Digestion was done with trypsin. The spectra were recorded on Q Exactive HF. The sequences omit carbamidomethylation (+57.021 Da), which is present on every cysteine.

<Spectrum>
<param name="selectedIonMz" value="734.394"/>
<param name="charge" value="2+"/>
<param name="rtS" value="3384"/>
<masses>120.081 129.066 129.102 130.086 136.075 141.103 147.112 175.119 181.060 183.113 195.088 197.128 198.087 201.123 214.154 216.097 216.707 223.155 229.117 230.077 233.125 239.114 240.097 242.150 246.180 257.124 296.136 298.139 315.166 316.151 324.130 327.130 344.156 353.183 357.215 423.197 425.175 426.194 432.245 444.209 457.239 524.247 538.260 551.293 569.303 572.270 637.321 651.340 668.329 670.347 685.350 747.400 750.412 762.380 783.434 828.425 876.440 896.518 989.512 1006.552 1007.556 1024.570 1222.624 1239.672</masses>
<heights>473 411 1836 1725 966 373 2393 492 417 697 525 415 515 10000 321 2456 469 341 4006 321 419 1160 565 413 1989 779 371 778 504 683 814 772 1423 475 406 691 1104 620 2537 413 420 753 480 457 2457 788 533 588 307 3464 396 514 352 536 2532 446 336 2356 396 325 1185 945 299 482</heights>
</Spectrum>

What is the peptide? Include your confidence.
DLSQQLITHGEVK
Assignment confidence: almost certain

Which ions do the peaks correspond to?
y1-H2O (129.102) | y1-NH3 (130.086) | y1 (147.112) | internal-HG (195.088) | internal-SQ-H2O (198.087) | a2 (201.123) | internal-QL-CO (214.154) | internal-SQ (216.097) | b2 (229.117) | internal-TH (239.114) | internal-QL (242.150) | y2 (246.180) | internal-QQ (257.124) | internal-THG (296.136) | b3-H2O (298.139) | b3 (316.151) | internal-HGE (324.130) | internal-SQQ (344.156) | y3-H2O (357.215) | internal-HGEV (423.197) | internal-THGE (425.175) | b4-H2O (426.194) | y4 (432.245) | b4 (444.209) | internal-LSQQ (457.239) | y5-H2O (551.293) | y5 (569.303) | b5 (572.270) | b6-NH3 (668.329) | y6 (670.347) | b6 (685.350) | y7 (783.434) | y8 (896.518) | y9-H2O (1006.552) | y9-NH3 (1007.556) | y9 (1024.570) | y11 (1239.672)

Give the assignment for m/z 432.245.
What appears at m/z 432.245 is y4, namely the last 4 residues (GEVK), charge 1+.

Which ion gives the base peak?
m/z 201.123 = a2; the first 2 residues (DL), charge 1+, minus CO.

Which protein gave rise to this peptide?
Protease (degQ, B4EXL6, Proteus mirabilis), residues 258 to 270.